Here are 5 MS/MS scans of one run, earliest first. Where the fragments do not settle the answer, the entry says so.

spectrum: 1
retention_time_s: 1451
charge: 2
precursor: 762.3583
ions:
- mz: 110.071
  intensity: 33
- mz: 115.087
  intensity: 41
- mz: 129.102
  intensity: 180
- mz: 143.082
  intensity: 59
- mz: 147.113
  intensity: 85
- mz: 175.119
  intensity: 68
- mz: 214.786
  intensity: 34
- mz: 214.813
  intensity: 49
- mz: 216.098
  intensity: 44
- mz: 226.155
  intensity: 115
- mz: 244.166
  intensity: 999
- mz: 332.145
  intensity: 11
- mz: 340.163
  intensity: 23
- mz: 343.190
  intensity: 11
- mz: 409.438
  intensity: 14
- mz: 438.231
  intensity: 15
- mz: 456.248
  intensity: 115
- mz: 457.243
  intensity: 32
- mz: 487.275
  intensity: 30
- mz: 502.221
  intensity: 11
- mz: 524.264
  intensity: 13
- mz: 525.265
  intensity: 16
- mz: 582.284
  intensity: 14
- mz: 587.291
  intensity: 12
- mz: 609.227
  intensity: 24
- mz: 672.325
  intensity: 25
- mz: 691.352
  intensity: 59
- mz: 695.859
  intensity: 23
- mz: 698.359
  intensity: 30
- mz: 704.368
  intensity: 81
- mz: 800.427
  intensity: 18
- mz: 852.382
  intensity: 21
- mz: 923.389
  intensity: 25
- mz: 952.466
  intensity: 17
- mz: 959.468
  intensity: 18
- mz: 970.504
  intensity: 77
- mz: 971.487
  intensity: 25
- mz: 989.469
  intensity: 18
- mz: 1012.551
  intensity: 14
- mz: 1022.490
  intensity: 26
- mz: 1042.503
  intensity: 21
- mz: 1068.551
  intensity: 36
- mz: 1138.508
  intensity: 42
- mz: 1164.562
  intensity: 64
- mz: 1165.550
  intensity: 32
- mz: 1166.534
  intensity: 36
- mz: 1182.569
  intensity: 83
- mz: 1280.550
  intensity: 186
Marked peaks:
a2 115.087
y1-H2O 129.102
b2 143.082
y1 147.113
int SQ 216.098
y2-H2O 226.155
y2 244.166
b4-H2O 340.163
y4-H2O 438.231
y4 456.248
b6 502.221
y5-H3PO4 525.265
b8 672.325
b9 800.427
y7 852.382
b11-H3PO4 970.504
y9 1022.490
y11 1166.534
b13-H3PO4 1182.569
b13 1280.550
Best hit: AASQGSGLKTS[+79.9663]PDPK (good)
Bonds covered: 8 of 14
Source protein: Lysine-rich nucleolar protein 1 (Knop1, Q9Z2Q2)
Residues the ladder does not order: S3-Q4, G5-S6, G7-L8, T10-S11, P12-D13

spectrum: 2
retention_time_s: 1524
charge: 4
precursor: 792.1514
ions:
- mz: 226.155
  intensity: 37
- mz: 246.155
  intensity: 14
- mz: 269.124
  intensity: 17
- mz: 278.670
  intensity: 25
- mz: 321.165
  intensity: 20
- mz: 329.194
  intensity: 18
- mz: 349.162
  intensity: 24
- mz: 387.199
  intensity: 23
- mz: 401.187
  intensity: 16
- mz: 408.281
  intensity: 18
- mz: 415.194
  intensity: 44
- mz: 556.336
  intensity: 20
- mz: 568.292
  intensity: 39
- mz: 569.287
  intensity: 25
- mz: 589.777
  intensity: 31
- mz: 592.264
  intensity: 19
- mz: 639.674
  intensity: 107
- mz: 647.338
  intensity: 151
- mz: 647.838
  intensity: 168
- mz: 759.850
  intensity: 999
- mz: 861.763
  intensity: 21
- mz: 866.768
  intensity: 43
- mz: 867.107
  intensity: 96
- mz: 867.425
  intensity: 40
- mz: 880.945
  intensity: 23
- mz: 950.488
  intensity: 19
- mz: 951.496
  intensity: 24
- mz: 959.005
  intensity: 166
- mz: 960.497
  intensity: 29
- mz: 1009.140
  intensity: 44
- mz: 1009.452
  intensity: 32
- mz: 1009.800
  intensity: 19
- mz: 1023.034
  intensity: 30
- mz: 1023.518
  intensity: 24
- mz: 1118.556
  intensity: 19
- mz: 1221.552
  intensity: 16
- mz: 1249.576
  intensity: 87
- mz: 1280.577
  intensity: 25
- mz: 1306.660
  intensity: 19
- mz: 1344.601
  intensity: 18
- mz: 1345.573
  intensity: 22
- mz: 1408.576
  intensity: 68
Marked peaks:
int PGGG 269.124
y5 2+ 278.670
int PGGH 349.162
y5 556.336
b6 568.292
b14 2+ 589.777
y19 3+ 639.674
b7-H2O 647.338
y28 3+ 866.768
y28 3+ iso1 867.107
y19-NH3 2+ 950.488
y19 2+ 959.005
y21 2+ 1023.034
b15 1249.576
Best hit: MPGGPKPGGGPGMGAPGGHPKPPHRGGGEPR[+14.0157]GGR (speculative); else MPGGPKPGGGPGMGAPGGHPKPPHRGGGEPRGGR[+14.0157] (speculative)
The site of the modification is ambiguous.

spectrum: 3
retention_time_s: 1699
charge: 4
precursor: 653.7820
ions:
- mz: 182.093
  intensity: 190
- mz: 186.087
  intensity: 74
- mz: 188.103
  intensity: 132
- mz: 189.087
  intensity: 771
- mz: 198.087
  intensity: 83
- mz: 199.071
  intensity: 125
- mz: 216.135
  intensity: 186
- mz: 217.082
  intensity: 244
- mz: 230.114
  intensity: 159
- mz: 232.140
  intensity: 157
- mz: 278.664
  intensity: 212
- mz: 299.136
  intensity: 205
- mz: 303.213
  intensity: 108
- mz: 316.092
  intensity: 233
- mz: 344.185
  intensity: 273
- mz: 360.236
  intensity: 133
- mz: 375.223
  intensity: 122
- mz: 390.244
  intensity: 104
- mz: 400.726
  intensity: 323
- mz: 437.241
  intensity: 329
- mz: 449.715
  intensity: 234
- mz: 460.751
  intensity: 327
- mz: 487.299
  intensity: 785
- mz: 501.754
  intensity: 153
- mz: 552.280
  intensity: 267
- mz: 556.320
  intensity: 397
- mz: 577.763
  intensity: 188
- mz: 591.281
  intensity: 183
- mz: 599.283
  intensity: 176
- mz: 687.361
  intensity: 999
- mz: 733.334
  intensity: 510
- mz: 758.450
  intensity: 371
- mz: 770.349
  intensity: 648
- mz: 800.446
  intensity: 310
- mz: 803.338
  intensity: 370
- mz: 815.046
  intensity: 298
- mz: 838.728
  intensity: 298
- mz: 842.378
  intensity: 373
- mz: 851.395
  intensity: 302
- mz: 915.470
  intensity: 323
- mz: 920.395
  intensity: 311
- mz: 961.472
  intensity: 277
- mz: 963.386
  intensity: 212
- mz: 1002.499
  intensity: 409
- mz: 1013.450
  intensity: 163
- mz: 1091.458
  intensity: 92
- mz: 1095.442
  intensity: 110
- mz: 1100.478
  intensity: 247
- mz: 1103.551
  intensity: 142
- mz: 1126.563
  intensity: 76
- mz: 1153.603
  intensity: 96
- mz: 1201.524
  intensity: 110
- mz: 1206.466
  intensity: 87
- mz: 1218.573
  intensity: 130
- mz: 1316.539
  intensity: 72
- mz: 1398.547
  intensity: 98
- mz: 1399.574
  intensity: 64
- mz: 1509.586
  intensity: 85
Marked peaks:
int QG 186.087
b2 189.087
int SE-H2O 199.071
int SK 216.135
int SE 217.082
int TQ 230.114
y5-H3PO4 2+ 278.664
b3-H2O 299.136
y2 303.213
y6-H3PO4 2+ 344.185
y3 390.244
y7-H3PO4 2+ 400.726
y7 2+ 449.715
y4 487.299
y9-H3PO4 2+ 501.754
y10-H3PO4 2+ 552.280
y5-H3PO4 556.320
y6-H3PO4 687.361
y7-H3PO4 800.446
y8-H3PO4 915.470
y9-H3PO4 1002.499
y8 1013.450
y9 1100.478
y10-H3PO4 1103.551
y10 1201.524
y11-H3PO4 1218.573
y11 1316.539
Best hit: STQSENQHQGAQDTSDLMS[+79.9663]PSKR (firm)
Bonds covered: 9 of 22
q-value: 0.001
Source protein: Integrator complex subunit 10 (Ints10, Q8K2A7)
Residues the ladder does not order: S1-T2, Q3-Q12, L17-S19, K22-R23

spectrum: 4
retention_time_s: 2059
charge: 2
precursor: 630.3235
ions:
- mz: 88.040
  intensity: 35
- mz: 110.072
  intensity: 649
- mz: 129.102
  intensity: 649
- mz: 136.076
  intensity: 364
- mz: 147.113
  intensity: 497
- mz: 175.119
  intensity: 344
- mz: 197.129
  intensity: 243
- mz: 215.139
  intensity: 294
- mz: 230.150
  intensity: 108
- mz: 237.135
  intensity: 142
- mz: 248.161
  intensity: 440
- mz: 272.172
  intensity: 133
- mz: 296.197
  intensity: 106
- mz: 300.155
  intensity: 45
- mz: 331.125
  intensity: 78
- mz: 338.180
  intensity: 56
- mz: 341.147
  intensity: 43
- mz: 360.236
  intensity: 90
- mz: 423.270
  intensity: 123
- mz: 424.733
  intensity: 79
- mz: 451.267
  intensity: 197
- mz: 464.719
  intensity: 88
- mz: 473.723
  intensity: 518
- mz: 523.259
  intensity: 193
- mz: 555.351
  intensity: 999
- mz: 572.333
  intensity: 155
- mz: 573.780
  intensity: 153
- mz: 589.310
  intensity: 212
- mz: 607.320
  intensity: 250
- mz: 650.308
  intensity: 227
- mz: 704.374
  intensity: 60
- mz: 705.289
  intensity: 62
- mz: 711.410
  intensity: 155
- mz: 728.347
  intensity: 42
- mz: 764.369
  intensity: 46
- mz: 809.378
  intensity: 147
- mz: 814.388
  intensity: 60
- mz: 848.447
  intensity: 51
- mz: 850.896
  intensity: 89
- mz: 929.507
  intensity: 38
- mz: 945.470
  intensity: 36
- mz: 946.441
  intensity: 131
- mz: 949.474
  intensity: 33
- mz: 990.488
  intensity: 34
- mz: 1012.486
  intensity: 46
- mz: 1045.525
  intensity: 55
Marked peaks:
Imm-H 110.072
y1-H2O 129.102
y1 147.113
b2-H2O 197.129
b2 215.139
y2-H2O 230.150
int VH 237.135
y2 248.161
b3-H2O 296.197
int TVH 338.180
a4 423.270
y8-H3PO4 2+ 424.733
b4 451.267
y8-H2O 2+ 464.719
y8 2+ 473.723
y9 2+ 523.259
y5 555.351
y10 2+ 573.780
b6-H3PO4 607.320
b7-H3PO4 704.374
b6 705.289
y7-H3PO4 711.410
y7 809.378
y8 946.441
b9 1012.486
Best hit: ITVHSS[+79.9663]PPLTK (fair); else ITVHS[+79.9663]SPPLTK (speculative)
The site of the modification is ambiguous.
Source protein: Probable JmjC domain-containing histone demethylation protein 2C (Jmjd1c, Q69ZK6)

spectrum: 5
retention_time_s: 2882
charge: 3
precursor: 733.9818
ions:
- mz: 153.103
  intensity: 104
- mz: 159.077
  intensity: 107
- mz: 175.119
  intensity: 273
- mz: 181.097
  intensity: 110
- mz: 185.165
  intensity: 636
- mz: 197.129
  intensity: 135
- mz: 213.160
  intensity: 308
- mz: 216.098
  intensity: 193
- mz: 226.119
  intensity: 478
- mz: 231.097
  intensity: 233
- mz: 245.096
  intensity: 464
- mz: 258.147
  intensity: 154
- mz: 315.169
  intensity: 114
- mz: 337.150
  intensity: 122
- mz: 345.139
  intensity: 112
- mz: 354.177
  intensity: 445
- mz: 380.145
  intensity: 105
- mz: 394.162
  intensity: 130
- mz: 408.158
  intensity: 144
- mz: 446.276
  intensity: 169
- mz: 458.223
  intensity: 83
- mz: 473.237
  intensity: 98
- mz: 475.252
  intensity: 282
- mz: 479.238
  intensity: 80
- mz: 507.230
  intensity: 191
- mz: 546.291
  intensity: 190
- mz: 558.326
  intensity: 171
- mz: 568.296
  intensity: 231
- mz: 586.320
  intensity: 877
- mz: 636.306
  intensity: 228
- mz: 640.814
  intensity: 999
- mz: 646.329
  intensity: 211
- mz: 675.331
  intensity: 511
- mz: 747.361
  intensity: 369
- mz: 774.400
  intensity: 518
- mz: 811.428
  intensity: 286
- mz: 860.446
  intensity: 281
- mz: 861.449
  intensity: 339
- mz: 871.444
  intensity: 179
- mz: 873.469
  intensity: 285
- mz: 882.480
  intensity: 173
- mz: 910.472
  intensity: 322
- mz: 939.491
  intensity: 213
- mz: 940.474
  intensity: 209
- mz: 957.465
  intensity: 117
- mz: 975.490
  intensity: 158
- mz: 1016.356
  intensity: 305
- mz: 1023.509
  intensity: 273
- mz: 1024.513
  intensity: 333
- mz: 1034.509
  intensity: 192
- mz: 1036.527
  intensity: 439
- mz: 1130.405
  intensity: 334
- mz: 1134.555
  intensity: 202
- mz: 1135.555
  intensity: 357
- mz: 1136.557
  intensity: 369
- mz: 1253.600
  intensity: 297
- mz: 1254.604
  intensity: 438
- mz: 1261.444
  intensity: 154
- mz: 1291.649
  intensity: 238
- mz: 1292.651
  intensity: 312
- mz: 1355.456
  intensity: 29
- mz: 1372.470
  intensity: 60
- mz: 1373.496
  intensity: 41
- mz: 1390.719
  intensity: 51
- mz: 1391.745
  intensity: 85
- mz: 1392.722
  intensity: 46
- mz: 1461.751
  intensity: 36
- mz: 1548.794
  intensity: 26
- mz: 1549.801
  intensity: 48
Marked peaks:
b4 473.237
a5 558.326
b5 586.320
b7 811.428
b8 939.491
y10 1016.356
y11 1130.405
y12 1261.444
y13-NH3 1372.470
Best hit: KSQEIPQQMNGS[-18.0106]DCGM[+15.9949]FACK (speculative); else KSQEIPQQMNGSD[-18.0106]CGM[+15.9949]FACK (speculative)
The site of the modification is ambiguous.

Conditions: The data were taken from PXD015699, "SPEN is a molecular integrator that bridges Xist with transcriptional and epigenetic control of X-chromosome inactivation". Species sampled: Mus musculus. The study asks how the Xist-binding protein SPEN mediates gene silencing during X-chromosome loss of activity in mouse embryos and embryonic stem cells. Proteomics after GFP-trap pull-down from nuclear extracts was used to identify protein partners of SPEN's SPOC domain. Digestion protease: trypsin. The instrument was Q Exactive HF-X, and the fragmentation method was HCD.